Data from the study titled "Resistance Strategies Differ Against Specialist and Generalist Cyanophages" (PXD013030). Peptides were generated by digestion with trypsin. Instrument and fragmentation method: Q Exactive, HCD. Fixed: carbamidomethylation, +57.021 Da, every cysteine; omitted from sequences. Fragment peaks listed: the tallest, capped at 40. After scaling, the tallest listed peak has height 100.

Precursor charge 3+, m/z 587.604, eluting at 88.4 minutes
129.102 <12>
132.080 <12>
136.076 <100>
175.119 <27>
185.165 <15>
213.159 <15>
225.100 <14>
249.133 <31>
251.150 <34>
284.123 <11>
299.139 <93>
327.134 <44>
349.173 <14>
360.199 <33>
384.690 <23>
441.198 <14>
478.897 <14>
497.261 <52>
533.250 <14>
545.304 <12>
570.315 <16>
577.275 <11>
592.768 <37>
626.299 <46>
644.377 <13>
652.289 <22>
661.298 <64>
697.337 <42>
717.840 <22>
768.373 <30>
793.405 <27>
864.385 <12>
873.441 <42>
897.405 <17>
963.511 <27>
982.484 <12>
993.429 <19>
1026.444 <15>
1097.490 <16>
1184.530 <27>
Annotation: 175.12 -> y1 +R, 360.20 -> y3 +NA, 497.26 -> y4 +H, 249.13 -> y4^2, 626.30 -> y5 +E, 697.34 -> y6 +A, 349.17 -> y6^2, 768.37 -> y7 +A, 384.69 -> y7^2, 1097.49 -> y10 +AEE, 1184.53 -> y11 +S, 592.77 -> y11^2, 661.30 -> y12^2 +H, 441.20 -> y12^3, 717.84 -> y13^2 +L, 478.90 -> y13^3, 533.25 -> y14^3 +Y, 327.13 -> b2 +YY, 577.28 -> b4 +LH, 864.39 -> b7 +SAE, 993.43 -> b8 +E, 652.29 -> y12-H2O^2, 299.14 -> a2, 225.10 -> HS internal, 251.15 -> LH internal, 136.08 -> immonium Y
Proposed peptide: YYLHSAEEAAEHNAR 99%
Modified residues: none
Matched intensity: 78%
Stretches of unproven order: A6-E7, N13-A14